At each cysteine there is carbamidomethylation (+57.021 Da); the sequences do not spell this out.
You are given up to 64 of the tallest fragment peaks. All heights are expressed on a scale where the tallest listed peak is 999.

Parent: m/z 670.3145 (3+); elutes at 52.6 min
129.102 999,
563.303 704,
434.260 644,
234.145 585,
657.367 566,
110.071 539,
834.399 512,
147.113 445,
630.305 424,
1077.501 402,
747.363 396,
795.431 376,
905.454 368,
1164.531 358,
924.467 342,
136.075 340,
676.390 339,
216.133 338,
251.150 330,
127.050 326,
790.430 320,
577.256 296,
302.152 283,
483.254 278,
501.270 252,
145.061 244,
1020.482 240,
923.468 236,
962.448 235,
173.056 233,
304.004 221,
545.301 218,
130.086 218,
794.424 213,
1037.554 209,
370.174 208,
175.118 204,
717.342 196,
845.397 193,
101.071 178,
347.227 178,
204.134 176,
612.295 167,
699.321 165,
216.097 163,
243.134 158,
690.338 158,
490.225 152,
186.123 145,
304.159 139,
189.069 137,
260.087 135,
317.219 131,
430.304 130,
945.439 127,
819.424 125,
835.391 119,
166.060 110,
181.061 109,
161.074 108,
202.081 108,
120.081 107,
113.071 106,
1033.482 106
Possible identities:
1. GDSKIESQSGDDNLESLSK [99%]
Elemental formula: C80H133N23O37
Precursor mass error: -0.8 ppm
Share of listed intensity explained: 53%
Cleavages seen: 16 of 18
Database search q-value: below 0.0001
Protein match: Chaperone protein ClpB (clpA, A0AAI8MLV8)
Residues: 145-163
Species: Helicobacter cinaedi
Measured neutral mass: 2007.922 Da
Fragment ions: 101.071 immonium Q; 129.102 y_1-H2O; 130.086 y_1-NH3; 145.061 a_2; 147.113 y_1; 173.056 b_2; 216.097 internal SQ; 216.133 y_2-H2O; 234.145 y_2; 243.134 internal IE; 260.087 b_3; 347.227 y_3; 370.174 b_4-H2O; 434.260 y_4; 483.254 b_5-H2O; 501.270 b_5; 563.303 y_5; 612.295 b_6-H2O; 630.305 b_6; 676.390 y_6; 699.321 b_7-H2O; 717.342 b_7; 790.430 y_7; 845.397 b_8; 905.454 y_8; 1020.482 y_9; 1077.501 y_10; 1164.531 y_11

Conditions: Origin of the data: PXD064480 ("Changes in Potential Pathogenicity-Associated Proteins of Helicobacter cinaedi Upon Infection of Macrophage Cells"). The sample comes from Helicobacter cinaedi CCUG 18818 = ATCC BAA-847. Sample details: strain: ATCC BAA-847. Digestion of the proteins employed trypsin. Measured on Q Exactive HF.